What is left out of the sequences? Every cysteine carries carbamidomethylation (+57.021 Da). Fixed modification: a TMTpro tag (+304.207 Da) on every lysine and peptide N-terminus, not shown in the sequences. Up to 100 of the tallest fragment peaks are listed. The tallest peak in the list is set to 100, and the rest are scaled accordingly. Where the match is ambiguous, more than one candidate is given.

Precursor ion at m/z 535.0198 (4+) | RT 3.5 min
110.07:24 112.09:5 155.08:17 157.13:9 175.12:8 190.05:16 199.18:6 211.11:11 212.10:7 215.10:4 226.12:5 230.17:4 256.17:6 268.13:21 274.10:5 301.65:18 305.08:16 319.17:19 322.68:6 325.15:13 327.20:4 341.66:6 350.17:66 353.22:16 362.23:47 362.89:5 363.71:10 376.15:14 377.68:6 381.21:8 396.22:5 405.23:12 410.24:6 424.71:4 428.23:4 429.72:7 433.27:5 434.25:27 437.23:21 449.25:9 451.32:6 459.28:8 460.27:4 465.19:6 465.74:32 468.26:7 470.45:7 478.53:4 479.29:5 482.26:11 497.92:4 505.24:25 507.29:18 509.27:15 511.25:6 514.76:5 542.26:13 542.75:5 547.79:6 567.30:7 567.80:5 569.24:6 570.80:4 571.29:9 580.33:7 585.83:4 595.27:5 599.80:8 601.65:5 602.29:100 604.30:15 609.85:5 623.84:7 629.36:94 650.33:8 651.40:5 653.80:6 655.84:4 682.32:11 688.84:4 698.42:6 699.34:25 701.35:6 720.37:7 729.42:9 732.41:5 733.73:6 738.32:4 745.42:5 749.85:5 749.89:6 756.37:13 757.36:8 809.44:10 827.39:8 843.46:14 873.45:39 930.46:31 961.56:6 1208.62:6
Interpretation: GPP[+15.9949]GPM[+15.9949]GPP[+15.9949]GLAGPPGESGR (0.60) / GPP[+15.9949]GPM[+15.9949]GP[+15.9949]PGLAGPPGESGR (0.05) / GPP[+15.9949]GP[+15.9949]MGPP[+15.9949]GLAGPPGESGR (0.05) / something else (0.30)
Observed mass: 2136.050 Da
Interpreted peaks (first sequence): 112.09 (R-NH3 immonium); 155.08 (internal-GP); 175.12 (y1); 211.11 (internal-PP[+15.9949]); 268.13 (internal-PP[+15.9949]G); 274.10 (internal-GES); 301.65 (y6++); 319.17 (y3); 325.15 (internal-GPP[+15.9949]G); 341.66 (y7-NH3++); 350.17 (y7++); 362.23 (b1); 381.21 (internal-PP[+15.9949]GL); 459.28 (b2); 505.24 (y5); 509.27 (internal-PP[+15.9949]GLAG); 569.24 (internal-PP[+15.9949]GPM[+15.9949]G); 602.29 (y6); 604.30 (y13++); 629.36 (b4); 682.32 (y7-NH3); 699.34 (y7); 756.37 (y8); 809.44 (b6-CH4SO); 827.39 (y9); 873.45 (b6); 930.46 (b7)

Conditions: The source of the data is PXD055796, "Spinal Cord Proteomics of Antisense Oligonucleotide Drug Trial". Taxonomy: Homo sapiens. Recorded for this sample: run type: fraction series; material: spinal cord tissue; extract: high-pH reversed-phase peptide fraction; fraction: 62. Cleaved with trypsin. The instrument in this experiment was Orbitrap Astral; ions were fragmented by HCD.